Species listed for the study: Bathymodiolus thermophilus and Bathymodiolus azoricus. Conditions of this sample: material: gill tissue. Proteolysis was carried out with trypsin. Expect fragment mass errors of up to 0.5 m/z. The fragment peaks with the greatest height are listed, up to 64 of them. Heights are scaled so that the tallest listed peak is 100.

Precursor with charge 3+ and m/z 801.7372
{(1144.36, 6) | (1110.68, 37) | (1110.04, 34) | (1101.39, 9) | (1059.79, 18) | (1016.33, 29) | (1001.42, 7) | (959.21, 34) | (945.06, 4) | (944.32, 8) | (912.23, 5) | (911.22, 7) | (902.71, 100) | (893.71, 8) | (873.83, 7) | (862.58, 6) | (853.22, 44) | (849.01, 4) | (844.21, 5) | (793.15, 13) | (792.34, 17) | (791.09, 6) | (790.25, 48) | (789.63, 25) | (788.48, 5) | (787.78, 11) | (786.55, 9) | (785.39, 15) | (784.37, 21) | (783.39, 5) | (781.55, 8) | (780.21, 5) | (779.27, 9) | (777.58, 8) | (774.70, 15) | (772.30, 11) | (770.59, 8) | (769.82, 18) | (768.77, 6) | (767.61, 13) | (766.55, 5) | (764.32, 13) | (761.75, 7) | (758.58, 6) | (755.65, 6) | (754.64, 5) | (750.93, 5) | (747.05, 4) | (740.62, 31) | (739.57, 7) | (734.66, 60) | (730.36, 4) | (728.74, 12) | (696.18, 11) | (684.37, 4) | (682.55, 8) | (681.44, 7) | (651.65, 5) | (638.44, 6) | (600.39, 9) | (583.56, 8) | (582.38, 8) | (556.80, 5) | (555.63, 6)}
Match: ALTSNIVLNSDYSNFLM(ox)NDKK, 99%
Molecular formula: C104H167N27O36S; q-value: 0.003; Order taken from the database: A1-L2, L8-N9, Y12-F15, L16-K21
Peak assignments: 582.38: b6-H2O; 600.39: b6; 638.44: y10++; 696.18: y11++; 739.57: y12++; 740.62: y19+++; 764.32: y6; 853.22: y14++; 902.71: y15++; 959.21: y16++; 1016.33: y17++; 1059.79: y18++; 1110.04: y19++